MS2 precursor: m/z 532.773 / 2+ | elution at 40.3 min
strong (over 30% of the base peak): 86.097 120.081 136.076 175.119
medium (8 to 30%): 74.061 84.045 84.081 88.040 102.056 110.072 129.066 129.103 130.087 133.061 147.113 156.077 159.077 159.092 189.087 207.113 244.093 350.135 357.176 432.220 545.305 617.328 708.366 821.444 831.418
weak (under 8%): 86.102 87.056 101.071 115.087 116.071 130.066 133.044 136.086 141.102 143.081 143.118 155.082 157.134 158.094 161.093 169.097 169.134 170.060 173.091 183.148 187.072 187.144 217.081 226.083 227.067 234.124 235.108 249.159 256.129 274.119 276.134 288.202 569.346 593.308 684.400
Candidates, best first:
1. DQLYLAGER (prob. 99%)
Molecular formula: C46H73N13O16; Calculated mass: 1063.5298 Da; Backbone bonds with an ion: 5 of 8; Species: Phaeocystis antarctica; Measured neutral mass: 1063.531 Da; Order taken from the database: D1-Q2, A6-E8
Explained peaks: 175.119 = y1; 432.220 = y4; 545.305 = y5; 708.366 = y6; 821.444 = y7; 244.093 = b2; 357.176 = b3; 158.094 = y1-NH3; 226.083 = b2-H2O; 227.067 = b2-NH3; 88.040 = a1; 129.066 = int AG; 159.077 = int GE-CO; 187.072 = int GE; 84.045 = imm. E-H2O; 86.097 = imm. L/I; 101.071 = imm. Q; 102.056 = imm. E; 136.076 = imm. Y

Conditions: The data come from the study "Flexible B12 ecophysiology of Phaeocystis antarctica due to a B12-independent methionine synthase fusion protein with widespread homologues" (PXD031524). The sample was taken from Phaeocystis antarctica. The study examines how the Antarctic haptophyte Phaeocystis antarctica responds to a matrix of iron and vitamin B12 conditions, testing whether it requires B12. Cultures were analysed by label-free shotgun proteomics with proteogenomics, which detected a B12-independent methionine synthase fusion protein (MetE-fusion). Proteins were digested with trypsin. Measurements were performed with Q Exactive as the instrument.